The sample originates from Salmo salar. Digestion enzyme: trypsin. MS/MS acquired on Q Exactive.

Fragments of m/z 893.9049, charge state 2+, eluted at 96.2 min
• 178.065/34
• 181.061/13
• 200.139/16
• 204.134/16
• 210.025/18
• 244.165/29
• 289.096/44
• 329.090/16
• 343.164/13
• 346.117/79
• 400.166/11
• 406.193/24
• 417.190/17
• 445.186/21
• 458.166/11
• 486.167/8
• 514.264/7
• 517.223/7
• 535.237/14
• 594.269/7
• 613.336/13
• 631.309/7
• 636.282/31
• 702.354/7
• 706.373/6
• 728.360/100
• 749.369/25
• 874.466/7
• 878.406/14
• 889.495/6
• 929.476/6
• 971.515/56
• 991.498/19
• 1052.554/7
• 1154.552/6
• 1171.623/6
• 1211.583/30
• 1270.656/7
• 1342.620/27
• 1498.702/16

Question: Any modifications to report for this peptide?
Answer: The answer is yes: carbamidomethylation on C1.

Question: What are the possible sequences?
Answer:
  C[+57.0215]QGVMGYLELTESDGK: 0.99

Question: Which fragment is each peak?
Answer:
- 204.134: y2
- 406.193: y4
- 535.237: y5
- 636.282: y6
- 749.369: y7
- 878.406: y8
- 991.498: y9
- 1154.552: y10
- 1211.583: y11
- 1342.620: y12
- 1498.702: y14
- 289.096: b2
- 346.117: b3
- 445.186: b4
- 517.223: y5-H2O
- 329.090: b3-NH3
- 417.190: a4

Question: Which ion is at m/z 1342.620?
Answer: m/z 1342.620 represents y12, namely the last 12 residues (MGYLELTESDGK), charge 1+.

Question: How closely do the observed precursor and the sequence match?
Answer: The m/z calculates to 893.9029, so the error is +2.2 ppm.

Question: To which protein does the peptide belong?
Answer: Ribonuclease-like 3 (LOC106604501, A0A1S3RS25), residues 47 to 62.